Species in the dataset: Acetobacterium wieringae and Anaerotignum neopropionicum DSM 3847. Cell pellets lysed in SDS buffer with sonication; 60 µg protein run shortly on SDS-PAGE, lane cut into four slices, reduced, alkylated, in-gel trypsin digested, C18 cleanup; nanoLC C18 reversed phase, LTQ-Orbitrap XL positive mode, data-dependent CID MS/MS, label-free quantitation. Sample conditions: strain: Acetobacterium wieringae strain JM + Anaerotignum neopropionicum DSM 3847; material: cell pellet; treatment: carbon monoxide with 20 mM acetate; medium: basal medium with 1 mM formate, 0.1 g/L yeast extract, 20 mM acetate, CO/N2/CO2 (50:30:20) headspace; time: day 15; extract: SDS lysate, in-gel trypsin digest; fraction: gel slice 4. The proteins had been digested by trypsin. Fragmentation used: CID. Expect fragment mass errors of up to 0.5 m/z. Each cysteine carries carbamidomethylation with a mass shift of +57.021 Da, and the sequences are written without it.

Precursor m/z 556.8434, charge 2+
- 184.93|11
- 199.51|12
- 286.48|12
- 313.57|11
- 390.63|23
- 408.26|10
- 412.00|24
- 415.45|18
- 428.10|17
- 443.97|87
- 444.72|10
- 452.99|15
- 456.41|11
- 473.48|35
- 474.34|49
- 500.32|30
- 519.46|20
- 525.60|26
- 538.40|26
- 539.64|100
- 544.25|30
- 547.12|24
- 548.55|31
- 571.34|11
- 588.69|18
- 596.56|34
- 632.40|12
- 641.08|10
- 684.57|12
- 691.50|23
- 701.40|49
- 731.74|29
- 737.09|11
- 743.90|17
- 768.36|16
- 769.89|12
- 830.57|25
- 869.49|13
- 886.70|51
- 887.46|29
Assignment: LLGGAIDGLKR
Certainty: 0.99
Modifications: none | Precursor mass error: +0.8 ppm | Share of listed intensity explained: 35% | Bond coverage: 6 of 10 | Source protein: 6,7-dimethyl-8-ribityllumazine synthase (ribH, A0A1F2PIK7) | Protein positions: 30-40 | Protein's organism: Acetobacterium wieringae
Fragment assignments:
m/z 473.48: y4
m/z 588.69: y5
m/z 701.40: y6
m/z 415.45: y8 2+
m/z 886.70: y9
m/z 443.97: y9 2+
m/z 500.32: y10 2+
m/z 525.60: b6
m/z 456.41: y4-NH3
m/z 684.57: y6-NH3
m/z 199.51: a2